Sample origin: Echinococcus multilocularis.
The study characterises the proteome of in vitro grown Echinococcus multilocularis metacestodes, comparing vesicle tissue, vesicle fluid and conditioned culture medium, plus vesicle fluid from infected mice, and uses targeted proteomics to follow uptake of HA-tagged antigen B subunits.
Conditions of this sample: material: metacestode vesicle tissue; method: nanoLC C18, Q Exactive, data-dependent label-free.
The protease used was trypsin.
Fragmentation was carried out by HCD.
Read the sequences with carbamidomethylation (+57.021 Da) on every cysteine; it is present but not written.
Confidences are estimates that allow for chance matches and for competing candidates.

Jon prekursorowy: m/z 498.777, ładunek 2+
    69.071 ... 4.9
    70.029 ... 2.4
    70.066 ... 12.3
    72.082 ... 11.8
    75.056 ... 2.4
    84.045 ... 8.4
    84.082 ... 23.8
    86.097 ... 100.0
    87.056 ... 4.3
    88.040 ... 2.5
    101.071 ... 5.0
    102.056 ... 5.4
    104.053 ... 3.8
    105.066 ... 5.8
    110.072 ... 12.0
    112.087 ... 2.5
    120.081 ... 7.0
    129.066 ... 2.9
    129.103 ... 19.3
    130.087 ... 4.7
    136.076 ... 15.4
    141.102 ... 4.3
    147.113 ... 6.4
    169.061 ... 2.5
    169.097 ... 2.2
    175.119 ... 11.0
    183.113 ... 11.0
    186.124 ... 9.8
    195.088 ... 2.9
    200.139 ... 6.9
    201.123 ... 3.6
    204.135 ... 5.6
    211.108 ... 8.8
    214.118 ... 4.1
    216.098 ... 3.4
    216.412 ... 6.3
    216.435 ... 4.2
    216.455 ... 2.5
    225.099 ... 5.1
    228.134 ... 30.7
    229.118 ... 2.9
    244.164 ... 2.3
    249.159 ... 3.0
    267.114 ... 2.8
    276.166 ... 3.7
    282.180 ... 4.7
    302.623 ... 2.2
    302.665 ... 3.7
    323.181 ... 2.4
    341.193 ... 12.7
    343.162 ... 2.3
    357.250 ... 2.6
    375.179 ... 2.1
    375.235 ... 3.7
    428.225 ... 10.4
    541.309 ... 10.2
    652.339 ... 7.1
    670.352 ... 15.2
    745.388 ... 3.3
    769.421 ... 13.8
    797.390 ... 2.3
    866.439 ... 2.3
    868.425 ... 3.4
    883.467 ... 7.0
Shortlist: {"INVELSHGK": "99%"}
Molecular formula: C43H73N13O14
Bond coverage: 8 of 8
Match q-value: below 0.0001
Protein match: RNA binding protein 4 (EmuJ_000536700, A0A068Y053)
Observed mass: 995.539 Da
Residues the ladder does not order: none
Peaks accounted for: Imm-L/I (86.10), b2 (228.13), Imm-K-NH3 (84.08), y1-H2O (129.10), y6 (670.35), y7 (769.42), y3 (341.19), Imm-H (110.07), Imm-V (72.08), internal LS-H2O (183.11), y4 (428.23), y5 (541.31), y2-H2O (186.12), b2-NH3 (211.11), Imm-E-H2O (84.05), y6-H2O (652.34), y8 (883.47), a2 (200.14), y1 (147.11), y2 (204.14), Imm-E (102.06), internal SH (225.10), y1-NH3 (130.09), Imm-N (87.06), internal NV (214.12), internal LS (201.12), internal VE (229.12), internal HG (195.09), y3-H2O (323.18), y8-NH3 (866.44), internal NVE (343.16)